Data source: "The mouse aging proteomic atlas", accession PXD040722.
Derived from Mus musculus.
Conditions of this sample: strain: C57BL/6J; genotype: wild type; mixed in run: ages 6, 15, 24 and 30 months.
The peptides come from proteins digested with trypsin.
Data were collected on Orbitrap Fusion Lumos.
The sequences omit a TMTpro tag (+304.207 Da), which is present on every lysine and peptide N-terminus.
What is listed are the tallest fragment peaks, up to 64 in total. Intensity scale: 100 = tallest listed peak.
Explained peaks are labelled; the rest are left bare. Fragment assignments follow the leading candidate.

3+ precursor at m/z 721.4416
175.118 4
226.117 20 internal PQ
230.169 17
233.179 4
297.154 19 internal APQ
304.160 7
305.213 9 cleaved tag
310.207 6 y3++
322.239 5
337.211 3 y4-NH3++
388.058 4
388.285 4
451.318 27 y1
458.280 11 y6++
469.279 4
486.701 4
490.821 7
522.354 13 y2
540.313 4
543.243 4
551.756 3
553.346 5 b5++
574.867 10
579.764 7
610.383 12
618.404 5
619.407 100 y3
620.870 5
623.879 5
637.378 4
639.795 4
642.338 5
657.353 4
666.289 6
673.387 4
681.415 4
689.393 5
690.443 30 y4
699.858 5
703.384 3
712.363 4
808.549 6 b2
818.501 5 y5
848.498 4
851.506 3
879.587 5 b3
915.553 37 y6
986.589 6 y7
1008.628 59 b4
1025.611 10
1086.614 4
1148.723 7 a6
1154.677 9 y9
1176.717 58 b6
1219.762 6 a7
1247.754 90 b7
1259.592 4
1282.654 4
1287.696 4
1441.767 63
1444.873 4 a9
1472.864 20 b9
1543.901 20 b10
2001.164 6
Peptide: AKAEPAAPQAPAK
Probability: 99%
Mods: only the fixed ones | Molecular formula: C79[13C]21H167N19[15N]6O26 | Share of listed intensity explained: 69% | Bond coverage: 11 of 12 | Taxon: Mus musculus | Measured neutral mass: 2161.303 Da | Order not fixed by the main ion series: A1-K2